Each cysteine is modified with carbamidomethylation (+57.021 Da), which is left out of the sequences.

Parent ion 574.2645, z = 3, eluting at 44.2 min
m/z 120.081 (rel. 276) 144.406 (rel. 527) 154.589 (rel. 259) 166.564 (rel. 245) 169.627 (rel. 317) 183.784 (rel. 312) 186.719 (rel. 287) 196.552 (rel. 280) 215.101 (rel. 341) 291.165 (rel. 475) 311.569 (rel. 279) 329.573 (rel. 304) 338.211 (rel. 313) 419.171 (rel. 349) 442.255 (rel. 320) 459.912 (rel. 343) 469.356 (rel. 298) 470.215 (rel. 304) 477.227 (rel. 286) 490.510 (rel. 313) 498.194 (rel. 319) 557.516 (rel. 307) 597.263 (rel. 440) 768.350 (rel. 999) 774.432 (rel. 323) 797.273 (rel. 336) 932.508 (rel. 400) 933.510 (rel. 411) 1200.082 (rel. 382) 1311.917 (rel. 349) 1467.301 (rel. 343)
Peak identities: 291.17 [y3+ +SGK]; 768.35 [y7+]; 498.19 [b5+]; 597.26 [b6+ +V]; 120.08 [F immonium]
Best match: GHTDSVQDISFDQSGK (fairly confident, 90%)
Modifications: none
Formula: C71H109N21O29
Monoisotopic mass: 1719.7700 Da
Precursor error: +1.0 ppm
Bonds covered: 4 of 15
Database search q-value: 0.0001
Observed mass: 1719.772 Da

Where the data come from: Sampled organism(s): Sparus aurata. The sample: material: liver; trial: overcrowding; time: 54 days. Proteins were cut into peptides with trypsin. Tandem mass spectra were obtained on Q Exactive.